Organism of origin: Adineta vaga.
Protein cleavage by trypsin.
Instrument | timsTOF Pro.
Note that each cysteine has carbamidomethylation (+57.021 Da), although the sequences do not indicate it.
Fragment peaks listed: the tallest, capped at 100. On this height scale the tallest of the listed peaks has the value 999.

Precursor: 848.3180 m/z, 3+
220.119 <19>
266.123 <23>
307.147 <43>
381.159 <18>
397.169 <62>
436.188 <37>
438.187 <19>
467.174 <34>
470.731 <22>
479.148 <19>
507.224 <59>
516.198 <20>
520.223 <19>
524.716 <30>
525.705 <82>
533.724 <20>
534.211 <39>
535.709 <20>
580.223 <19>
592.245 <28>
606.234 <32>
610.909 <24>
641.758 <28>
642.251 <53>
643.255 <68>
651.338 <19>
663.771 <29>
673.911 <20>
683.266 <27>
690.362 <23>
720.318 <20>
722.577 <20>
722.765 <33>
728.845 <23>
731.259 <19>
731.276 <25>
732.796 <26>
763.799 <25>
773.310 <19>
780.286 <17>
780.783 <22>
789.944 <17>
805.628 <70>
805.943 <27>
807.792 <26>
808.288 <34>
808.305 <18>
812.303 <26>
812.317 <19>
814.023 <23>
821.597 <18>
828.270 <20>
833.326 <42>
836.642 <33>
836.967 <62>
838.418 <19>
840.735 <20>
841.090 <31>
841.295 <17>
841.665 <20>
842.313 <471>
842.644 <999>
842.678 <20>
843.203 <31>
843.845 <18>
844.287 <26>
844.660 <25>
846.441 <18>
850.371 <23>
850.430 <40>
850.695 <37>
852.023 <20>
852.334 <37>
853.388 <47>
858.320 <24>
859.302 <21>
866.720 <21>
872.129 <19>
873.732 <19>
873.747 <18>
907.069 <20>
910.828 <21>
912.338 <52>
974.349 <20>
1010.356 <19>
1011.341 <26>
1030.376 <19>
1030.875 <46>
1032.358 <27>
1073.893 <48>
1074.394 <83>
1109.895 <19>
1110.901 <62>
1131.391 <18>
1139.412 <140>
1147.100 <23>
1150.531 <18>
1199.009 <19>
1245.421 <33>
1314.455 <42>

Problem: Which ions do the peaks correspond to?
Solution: 266.123 (b2+), 307.147 (y2+), 397.169 (b3+), 436.188 (y3+), 467.174 (b4-NH3+), 507.224 (y4+), 524.716 (b9-H2O++), 533.724 (b9++), 580.223 (b5-H2O+), 606.234 (b10-H2O++), 641.758 (b11-H2O++), 642.251 (b11-NH3++), 805.628 (y19+++), 807.792 (y12++), 808.288 (y12++ iso1), 841.295 (b7-NH3+), 842.313 (precursor-H2O+++), 842.644 (precursor-NH3+++), 858.320 (b7+), 859.302 (b14-H2O++), 912.338 (b8-NH3+), 1010.356 (b16-NH3++), 1030.376 (y16++), 1073.893 (y17++), 1074.394 (y17++ iso1), 1109.895 (b18-H2O++), 1139.412 (y18++), 1314.455 (y10+)

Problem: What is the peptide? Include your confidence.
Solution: QHMSNEMAHYACDCWDAECK, very high